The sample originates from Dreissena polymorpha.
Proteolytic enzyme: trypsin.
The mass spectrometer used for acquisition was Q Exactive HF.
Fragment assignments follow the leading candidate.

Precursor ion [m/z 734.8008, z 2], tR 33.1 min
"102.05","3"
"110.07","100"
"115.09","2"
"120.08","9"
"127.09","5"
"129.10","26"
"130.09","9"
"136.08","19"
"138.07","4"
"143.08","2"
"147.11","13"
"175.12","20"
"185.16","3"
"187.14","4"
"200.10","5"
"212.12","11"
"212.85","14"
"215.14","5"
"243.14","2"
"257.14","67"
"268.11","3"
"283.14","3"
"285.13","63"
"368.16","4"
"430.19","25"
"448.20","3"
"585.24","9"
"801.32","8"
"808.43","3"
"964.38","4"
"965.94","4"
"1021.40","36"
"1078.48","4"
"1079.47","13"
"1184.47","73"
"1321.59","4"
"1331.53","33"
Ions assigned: 175.12 y1, 585.24 y4, 801.32 y6, 964.38 y7, 1021.40 y8, 1184.47 y9, 1331.53 y10, 285.13 b2, 448.20 b3, 430.19 b3-H2O, 257.14 a2, 368.16 internal FYG, 102.05 Imm-E, 110.07 Imm-H, 120.08 Imm-F, 136.08 Imm-Y
Proposed peptide: HFYGYSEC(cam)SYR
Estimated confidence: firm, 99%
Elemental formula: C66H85N17O20S
Precursor mass error: -0.5 ppm
Bonds covered: 7 of 10
Organism: Dreissena polymorpha
Precursor neutral mass: 1467.587 Da
Stretches of unproven order: S6-E7, C8-Y10